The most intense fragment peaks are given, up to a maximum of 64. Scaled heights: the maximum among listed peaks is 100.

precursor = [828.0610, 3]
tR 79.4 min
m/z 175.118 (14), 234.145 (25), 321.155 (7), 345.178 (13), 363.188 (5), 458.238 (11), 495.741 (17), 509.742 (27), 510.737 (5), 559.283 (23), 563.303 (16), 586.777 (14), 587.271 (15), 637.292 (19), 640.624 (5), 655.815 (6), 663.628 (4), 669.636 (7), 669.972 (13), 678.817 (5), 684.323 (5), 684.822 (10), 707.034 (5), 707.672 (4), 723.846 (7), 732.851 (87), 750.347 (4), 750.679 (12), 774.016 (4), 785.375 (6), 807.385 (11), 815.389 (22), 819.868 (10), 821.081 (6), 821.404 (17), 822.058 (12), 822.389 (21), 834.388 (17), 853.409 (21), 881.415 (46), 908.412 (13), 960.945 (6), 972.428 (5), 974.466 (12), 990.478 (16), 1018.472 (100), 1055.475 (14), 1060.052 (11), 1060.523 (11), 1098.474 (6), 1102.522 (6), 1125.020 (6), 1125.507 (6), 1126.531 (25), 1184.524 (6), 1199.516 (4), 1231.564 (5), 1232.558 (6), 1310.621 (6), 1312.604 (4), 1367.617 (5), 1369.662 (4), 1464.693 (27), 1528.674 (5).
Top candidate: RTSYEPFHPGPSPVDHDSLESK, 90%
Modified residues: none
Explained intensity: 59%
Cleavages seen: 10 of 21
From protein: Nuclear receptor corepressor 1 (NCOR1, O75376)
Taxon: Homo sapiens
Order taken from the database: R1-E5, P6-F7, P11-S12, P13-D15, H16-D17, S18-L19, S21-K22
Assigned peaks:
m/z 175.118 (14) "?", 234.145 (25) "y2", 321.155 (7) "?", 345.178 (13) "y3-H2O", 363.188 (5) "y3", 458.238 (11) "?", 495.741 (17) "?", 509.742 (27) "b8++", 510.737 (5) "?", 559.283 (23) "?", 563.303 (16) "y5", 586.777 (14) "b10++", 587.271 (15) "?", 637.292 (19) "b5", 640.624 (5) "?", 655.815 (6) "y12++", 663.628 (4) "?", 669.636 (7) "?", 669.972 (13) "?", 678.817 (5) "b12++", 684.323 (5) "y13++", 684.822 (10) "?", 707.034 (5) "?", 707.672 (4) "?", 723.846 (7) "y14-H2O++", 732.851 (87) "y14++", 750.347 (4) "?", 750.679 (12) "?", 774.016 (4) "?", 785.375 (6) "?", 807.385 (11) "?", 815.389 (22) "y7", 819.868 (10) "?", 821.081 (6) "?", 821.404 (17) "?", 822.058 (12) "prec-H2O+++", 822.389 (21) "prec-NH3+++", 834.388 (17) "b15++", 853.409 (21) "?", 881.415 (46) "b7", 908.412 (13) "?", 960.945 (6) "?", 972.428 (5) "?", 974.466 (12) "?", 990.478 (16) "a8", 1018.472 (100) "b8", 1055.475 (14) "?", 1060.052 (11) "?", 1060.523 (11) "?", 1098.474 (6) "?", 1102.522 (6) "?", 1125.020 (6) "b20++", 1125.507 (6) "?", 1126.531 (25) "y10", 1184.524 (6) "?", 1199.516 (4) "?", 1231.564 (5) "?", 1232.558 (6) "?", 1310.621 (6) "y12", 1312.604 (4) "?", 1367.617 (5) "?", 1369.662 (4) "?", 1464.693 (27) "y14", 1528.674 (5) "?".

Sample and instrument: The material is from Homo sapiens. Experimental condition: strain: LoVo. The peptides result from digestion with trypsin. Ions fragmented via HCD.